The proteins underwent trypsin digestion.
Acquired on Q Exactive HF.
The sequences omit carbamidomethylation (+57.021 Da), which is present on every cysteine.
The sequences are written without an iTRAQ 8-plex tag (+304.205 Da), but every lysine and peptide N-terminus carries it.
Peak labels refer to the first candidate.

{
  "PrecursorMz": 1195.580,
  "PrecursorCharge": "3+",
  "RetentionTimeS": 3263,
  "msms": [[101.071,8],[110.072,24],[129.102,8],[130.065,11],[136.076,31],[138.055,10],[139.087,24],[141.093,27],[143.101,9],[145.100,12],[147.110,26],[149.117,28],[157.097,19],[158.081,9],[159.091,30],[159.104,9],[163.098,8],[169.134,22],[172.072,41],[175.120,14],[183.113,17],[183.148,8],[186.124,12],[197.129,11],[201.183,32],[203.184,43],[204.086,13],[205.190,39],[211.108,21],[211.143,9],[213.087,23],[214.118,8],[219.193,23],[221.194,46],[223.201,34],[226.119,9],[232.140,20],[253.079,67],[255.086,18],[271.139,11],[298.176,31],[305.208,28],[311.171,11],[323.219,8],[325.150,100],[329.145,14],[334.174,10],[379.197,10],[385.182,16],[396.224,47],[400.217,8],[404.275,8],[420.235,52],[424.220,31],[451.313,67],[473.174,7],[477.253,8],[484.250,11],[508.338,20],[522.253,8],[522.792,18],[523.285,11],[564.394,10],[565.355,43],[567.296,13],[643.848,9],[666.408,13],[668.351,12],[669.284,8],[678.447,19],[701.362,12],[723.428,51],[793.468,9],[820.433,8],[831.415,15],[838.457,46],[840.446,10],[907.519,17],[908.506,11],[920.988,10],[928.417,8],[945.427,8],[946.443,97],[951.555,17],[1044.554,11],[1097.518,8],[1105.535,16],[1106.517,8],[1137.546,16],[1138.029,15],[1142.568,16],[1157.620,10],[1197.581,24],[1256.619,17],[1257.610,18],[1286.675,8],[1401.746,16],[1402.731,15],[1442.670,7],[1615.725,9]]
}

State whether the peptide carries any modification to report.
Yes, this peptide has deamidation on N17.

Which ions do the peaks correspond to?
y1 +K 451.313; y2 +I 564.394; y3 +N 678.447; y4 +D 793.468; y5 +N 907.519; y6 +H 1044.554; y6(2+) 522.792; y8 +EL 1286.675; y8(2+) 643.848; y9 +N(deam) 1401.746; y9(2+) 701.362; b1 +D 420.235; b2 +F 567.296; b3 +T 668.351; b4 +Y 831.415; b5 +D 946.443; b7 +PV 1142.568; b8 +N 1256.619; b9 +W 1442.670; b5-H2O 928.417; PVN internal 311.171; NWGD internal 473.174; immonium H 110.072; immonium Y 136.076; immonium W 159.091; cleaved tag 305.208

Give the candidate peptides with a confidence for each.
DFTYDPVNWGDMPDLIN(deam)ELHNDNIK (fairly high) or DFTYDPVNWGDMPDLINELHNDNIK selected as M+1 (very low)

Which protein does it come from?
Alpha glucosidase (C7M84_017722, A0A423SJF6), residues 354 to 378.